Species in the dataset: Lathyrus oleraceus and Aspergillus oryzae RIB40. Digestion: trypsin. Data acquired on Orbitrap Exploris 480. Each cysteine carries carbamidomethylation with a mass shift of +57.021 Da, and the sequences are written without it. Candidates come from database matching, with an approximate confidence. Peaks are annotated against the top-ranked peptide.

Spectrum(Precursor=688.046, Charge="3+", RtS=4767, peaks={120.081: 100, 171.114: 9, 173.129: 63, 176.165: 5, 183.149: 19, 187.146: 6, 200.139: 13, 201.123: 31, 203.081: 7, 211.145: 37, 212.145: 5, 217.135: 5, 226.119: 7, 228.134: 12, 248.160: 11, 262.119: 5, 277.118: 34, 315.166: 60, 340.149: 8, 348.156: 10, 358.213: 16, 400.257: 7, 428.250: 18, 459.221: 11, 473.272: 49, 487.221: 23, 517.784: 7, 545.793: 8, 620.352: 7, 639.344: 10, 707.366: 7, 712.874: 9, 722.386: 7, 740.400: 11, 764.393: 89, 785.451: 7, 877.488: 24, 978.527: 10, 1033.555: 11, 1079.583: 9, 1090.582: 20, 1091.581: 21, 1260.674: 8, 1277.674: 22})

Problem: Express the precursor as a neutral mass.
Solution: A neutral mass of 2061.116 Da follows from (m/z − 1.00728) × 3.

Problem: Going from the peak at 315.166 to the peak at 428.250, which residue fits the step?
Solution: The residue mass of leucine or isoleucine (L/I) is 113.084, which matches the gap of 113.084.

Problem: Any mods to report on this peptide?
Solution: No, none to report.

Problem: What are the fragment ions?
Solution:
248.16  y2 +TK
473.27  y4 +PQ
707.37  y6 +SF
764.39  y7 +G
978.53  y9 +TI
1079.58  y10 +T
1277.67  y12 +PT
639.34  y12 2+
712.87  y13 2+ +F
201.12  b2 +SI
315.17  b3 +N
428.25  b4 +L
785.45  b7 +PLF
358.21  y3-H2O
228.13  y4-H2O 2+
173.13  a2
400.26  a4
171.11  int IG
183.15  int LP-CO
211.15  int LP
226.12  int PQ
120.08  imm F
212.15  int LP isotope

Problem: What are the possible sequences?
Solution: SINLPLFPTTTIGSFPQTK [99%]